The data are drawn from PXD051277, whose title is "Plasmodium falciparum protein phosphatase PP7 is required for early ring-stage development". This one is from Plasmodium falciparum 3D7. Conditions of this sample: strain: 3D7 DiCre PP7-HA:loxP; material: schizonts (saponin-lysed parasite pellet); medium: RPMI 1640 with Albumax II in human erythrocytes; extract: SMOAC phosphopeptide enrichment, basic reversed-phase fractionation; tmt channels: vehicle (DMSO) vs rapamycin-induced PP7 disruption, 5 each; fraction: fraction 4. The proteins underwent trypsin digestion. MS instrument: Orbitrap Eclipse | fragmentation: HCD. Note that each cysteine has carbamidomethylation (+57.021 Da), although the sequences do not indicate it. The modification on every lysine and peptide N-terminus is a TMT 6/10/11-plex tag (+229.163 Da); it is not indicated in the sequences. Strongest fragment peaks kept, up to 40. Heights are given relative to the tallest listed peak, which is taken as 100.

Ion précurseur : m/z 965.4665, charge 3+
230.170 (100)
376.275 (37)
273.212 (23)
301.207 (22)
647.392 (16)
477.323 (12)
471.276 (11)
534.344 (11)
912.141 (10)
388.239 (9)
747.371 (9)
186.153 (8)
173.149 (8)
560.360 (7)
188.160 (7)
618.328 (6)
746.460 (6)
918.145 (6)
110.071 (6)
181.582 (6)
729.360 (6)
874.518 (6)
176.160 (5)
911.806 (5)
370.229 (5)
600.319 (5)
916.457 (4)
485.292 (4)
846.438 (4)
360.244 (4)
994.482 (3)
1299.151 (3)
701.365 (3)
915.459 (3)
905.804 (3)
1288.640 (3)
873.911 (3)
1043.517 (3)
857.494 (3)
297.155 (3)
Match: ASTEEVS[Phospho]QERSENSIQVSM[Oxidation]TK - 35% or ASTEEVSQERSENSIQVS[Phospho]M[Oxidation]TK - 30% or ASTEEVSQERSENS[Phospho]IQVSM[Oxidation]TK - 15% or ASTEEVSQERS[Phospho]ENSIQVSM[Oxidation]TK - 10%
The peaks do not settle the modification site.
Measured neutral mass: 2893.378 Da
Assigned peaks for the first candidate: 376.275 = y1; 477.323 = y2; 301.207 = b1; 388.239 = b2; 618.328 = b4; 747.371 = b5; 846.438 = b6; 560.360 = y3-CH4SO; 647.392 = y4-CH4SO; 746.460 = y5-CH4SO; 874.518 = y6-CH4SO; 370.229 = b2-H2O; 471.276 = b3-H2O; 600.319 = b4-H2O; 729.360 = b5-H2O; 915.459 = b7-H3PO4; 1043.517 = b8-H3PO4; 273.212 = a1; 360.244 = a2; 230.170 = cleaved tag